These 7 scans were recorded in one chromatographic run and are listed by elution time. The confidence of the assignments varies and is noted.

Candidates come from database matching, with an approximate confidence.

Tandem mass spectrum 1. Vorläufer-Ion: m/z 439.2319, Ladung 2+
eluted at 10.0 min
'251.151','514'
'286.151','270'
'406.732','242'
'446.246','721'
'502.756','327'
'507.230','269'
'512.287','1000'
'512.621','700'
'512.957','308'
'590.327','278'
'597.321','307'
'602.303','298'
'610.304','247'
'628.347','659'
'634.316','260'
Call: unidentified

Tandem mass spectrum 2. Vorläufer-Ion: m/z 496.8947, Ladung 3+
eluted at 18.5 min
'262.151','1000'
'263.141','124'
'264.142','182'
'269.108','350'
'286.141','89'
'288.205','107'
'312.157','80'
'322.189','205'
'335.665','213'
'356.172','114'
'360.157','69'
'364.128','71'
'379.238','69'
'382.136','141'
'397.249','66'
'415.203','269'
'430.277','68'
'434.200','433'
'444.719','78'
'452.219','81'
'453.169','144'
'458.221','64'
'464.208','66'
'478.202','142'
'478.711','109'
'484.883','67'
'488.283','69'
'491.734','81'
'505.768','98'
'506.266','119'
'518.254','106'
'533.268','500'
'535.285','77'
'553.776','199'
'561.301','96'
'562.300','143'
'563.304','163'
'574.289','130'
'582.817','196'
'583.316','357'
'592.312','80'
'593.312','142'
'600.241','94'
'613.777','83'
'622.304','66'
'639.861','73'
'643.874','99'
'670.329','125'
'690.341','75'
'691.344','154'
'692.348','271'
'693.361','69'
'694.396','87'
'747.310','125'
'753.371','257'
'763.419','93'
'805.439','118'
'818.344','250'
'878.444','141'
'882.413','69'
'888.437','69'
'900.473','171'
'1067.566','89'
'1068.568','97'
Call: no confident match

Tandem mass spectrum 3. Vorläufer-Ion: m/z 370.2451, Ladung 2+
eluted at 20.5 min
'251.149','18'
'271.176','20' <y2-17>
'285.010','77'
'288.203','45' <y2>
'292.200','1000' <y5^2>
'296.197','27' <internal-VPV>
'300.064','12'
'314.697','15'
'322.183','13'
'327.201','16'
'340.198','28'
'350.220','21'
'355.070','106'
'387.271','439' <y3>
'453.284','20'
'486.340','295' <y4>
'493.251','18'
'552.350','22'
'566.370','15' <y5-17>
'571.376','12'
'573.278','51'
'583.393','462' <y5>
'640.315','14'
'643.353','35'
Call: GVPVVLR (0.90)
Elemental formula: C34H62N10O8
Bonds covered: 4 of 6
Order not shown by the fragments: G1-V2, L6-R7

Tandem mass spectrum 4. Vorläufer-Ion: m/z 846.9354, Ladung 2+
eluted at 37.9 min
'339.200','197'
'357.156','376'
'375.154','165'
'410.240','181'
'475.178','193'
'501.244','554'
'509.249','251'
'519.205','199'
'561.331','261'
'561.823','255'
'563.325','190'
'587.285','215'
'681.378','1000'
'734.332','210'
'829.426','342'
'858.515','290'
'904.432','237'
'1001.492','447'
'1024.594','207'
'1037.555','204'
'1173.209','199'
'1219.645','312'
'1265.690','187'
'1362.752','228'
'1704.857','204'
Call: no confident match

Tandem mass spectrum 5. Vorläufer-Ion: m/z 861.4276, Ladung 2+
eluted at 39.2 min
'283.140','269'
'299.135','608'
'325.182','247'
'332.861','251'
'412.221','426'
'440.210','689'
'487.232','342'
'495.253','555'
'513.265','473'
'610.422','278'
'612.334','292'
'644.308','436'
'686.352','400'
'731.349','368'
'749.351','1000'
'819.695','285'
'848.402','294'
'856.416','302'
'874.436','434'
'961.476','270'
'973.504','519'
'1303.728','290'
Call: unidentified

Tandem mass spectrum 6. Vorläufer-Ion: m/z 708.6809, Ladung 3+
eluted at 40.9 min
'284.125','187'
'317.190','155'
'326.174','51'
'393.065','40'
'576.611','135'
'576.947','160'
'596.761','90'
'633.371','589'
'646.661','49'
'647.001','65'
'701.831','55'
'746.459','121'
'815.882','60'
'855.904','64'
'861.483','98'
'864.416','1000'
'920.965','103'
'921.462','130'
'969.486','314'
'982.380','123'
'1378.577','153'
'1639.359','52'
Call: unassigned

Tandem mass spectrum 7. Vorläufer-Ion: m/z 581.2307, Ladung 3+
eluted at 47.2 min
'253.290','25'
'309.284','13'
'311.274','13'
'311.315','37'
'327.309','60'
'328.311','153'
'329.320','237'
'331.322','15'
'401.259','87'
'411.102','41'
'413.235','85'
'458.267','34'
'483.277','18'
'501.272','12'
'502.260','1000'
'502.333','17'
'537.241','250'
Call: not identified

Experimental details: The biological material was derived from Myxococcus xanthus DK 1622. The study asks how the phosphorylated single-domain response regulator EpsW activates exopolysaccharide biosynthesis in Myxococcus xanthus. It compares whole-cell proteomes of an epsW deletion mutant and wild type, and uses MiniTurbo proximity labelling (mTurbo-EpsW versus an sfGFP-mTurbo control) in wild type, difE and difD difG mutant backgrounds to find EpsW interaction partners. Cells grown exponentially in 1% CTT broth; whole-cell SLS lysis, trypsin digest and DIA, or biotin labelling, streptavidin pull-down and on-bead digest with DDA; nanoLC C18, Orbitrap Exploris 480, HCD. Sample details: strain: DK1622 background; material: cells. Digested with trypsin. Data were collected with HCD fragmentation on Orbitrap Exploris 480.